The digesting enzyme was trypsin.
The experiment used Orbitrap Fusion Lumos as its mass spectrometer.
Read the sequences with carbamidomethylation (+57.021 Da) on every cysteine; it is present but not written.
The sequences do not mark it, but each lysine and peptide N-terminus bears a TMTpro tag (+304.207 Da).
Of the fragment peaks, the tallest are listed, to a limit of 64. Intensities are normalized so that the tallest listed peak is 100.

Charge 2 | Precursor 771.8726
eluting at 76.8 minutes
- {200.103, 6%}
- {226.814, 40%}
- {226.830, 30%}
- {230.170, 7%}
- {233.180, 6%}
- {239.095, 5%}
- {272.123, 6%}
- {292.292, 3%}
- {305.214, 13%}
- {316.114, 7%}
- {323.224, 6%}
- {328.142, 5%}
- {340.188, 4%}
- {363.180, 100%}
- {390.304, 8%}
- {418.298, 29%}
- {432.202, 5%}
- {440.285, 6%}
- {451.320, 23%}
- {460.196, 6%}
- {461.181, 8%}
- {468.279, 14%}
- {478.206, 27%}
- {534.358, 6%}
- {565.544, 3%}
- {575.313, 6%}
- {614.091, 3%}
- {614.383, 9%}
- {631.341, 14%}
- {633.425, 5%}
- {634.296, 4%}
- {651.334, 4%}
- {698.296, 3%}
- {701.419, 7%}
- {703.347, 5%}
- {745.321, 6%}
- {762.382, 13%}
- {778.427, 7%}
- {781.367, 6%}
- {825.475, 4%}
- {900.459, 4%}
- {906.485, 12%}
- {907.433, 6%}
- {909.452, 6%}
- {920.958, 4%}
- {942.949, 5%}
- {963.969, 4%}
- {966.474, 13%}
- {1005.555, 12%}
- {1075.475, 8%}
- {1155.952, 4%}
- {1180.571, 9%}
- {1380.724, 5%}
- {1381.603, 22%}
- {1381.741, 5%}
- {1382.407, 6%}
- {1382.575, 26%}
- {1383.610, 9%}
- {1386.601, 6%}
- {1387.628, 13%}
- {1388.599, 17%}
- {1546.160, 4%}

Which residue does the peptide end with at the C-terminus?
Arginine (R)

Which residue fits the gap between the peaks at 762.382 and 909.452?
Observed 147.070, residue mass 147.068, matched to phenylalanine (F).

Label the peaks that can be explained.
363.180 [y3 +GMR]; 478.206 [y4 +N[+0.9840]]; 634.296 [y6 +GV]; 781.367 [y7 +F]; 1075.475 [y9 +YM]; 468.279 [b1 +Y]; 631.341 [b2 +Y]; 762.382 [b3 +M]; 909.452 [b4 +F]; 966.474 [b5 +G]; 1180.571 [b7 +VN[+0.9840]]; 460.196 [y4-H2O]; 461.181 [y4-NH3]; 440.285 [a1]; 272.123 [int. GVN[+0.9840]]; 305.214 [tag ion]

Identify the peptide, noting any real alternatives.
YYMFGVN[+0.9840]GMR (confident)

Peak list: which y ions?
y3, y4, y6, y7 and y9.